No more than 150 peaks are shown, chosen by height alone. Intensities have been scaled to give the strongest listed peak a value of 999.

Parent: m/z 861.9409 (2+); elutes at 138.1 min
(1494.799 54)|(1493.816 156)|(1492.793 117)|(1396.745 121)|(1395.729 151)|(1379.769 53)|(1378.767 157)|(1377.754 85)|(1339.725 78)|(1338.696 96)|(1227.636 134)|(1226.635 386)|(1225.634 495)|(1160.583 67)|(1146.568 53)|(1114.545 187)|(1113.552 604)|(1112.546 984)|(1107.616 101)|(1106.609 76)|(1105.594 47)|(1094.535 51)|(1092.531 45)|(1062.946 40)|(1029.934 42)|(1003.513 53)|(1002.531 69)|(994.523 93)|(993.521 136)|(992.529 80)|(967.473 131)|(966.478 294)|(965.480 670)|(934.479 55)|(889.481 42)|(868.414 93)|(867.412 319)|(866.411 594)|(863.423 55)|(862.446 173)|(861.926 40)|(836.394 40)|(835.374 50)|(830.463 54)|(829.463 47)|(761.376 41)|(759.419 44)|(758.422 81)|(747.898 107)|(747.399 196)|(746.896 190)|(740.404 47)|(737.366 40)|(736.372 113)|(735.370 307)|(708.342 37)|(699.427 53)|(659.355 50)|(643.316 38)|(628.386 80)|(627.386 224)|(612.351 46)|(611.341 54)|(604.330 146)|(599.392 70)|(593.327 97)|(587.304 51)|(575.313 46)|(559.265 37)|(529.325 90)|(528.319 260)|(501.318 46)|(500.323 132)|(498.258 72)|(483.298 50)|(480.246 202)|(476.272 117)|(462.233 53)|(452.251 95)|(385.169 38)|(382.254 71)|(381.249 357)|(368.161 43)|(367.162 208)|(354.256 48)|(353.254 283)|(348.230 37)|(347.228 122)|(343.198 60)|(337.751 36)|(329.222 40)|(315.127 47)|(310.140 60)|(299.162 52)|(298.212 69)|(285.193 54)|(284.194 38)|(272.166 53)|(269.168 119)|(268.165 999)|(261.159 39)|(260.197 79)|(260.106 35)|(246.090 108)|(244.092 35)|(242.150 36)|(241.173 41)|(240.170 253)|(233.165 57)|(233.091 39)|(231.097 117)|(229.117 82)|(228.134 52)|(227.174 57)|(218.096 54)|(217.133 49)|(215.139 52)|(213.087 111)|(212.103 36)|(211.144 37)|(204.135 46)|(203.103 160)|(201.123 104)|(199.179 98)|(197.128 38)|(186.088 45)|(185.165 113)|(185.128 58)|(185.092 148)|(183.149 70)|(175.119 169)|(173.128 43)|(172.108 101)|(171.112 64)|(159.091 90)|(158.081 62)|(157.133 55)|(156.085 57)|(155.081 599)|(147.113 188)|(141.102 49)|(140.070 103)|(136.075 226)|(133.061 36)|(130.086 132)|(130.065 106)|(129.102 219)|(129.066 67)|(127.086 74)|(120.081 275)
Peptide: ETPGLLFVMMQESLK
Assignment confidence: confident
Runners-up: -
Modifications: none | Elemental formula: C77H127N17O23S2 | Monoisotopic mass: 1721.8732 Da | Precursor mass error: -3.5 ppm | Cleavages seen: 13 of 14 | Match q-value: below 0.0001 | Order not shown by the fragments: E1-T2
Fragment ions:
120.081 → imm(F)
127.086 → internal PG-CO
129.102 → y1-H2O
130.086 → y1-NH3
147.113 → y1
155.081 → internal PG
156.085 → internal PG isotope
171.112 → internal GL
173.128 → internal SL-CO
199.179 → internal LL-CO
201.123 → internal SL
203.103 → a2
213.087 → b2-H2O
227.174 → internal LL
231.097 → b2
233.165 → internal LF-CO
260.106 → internal MQ
260.197 → y2
261.159 → internal LF
268.165 → internal PGL
269.168 → internal PGL isotope
310.140 → b3-H2O
329.222 → y3-H2O
347.228 → y3
348.230 → y3 isotope
367.162 → b4-H2O
381.249 → internal PGLL
382.254 → internal PGLL isotope
385.169 → b4
476.272 → y4
480.246 → b5-H2O
498.258 → b5
528.319 → internal PGLLF
529.325 → internal PGLLF isotope
587.304 → y5-NH3
593.327 → b6-H2O
604.330 → y5
611.341 → b6
627.386 → internal PGLLFV
628.386 → internal PGLLFV isotope
735.370 → y6
736.372 → y6 isotope
740.404 → b7-H2O
746.896 → y13(2+)
747.399 → y13(2+) isotope
747.898 → y13(2+) 2nd isotope
866.411 → y7
867.412 → y7 isotope
868.414 → y7 2nd isotope
965.480 → y8
966.478 → y8 isotope
967.473 → y8 2nd isotope
1094.535 → y9-H2O
1112.546 → y9
1113.552 → y9 isotope
1225.634 → y10
1226.635 → y10 isotope
1227.636 → y10 2nd isotope
1395.729 → y12
1492.793 → y13

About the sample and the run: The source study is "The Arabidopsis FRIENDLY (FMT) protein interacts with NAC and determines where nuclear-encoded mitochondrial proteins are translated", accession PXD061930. The analysed material came from Arabidopsis thaliana. Conditions of this sample: material: seedlings; time: 8 days growth, 6 h biotin labelling; medium: liquid medium; extract: streptavidin-purified biotinylated proteins, on-bead trypsin digest. Digested with trypsin. The mass spectrometer used for acquisition was Q Exactive Plus.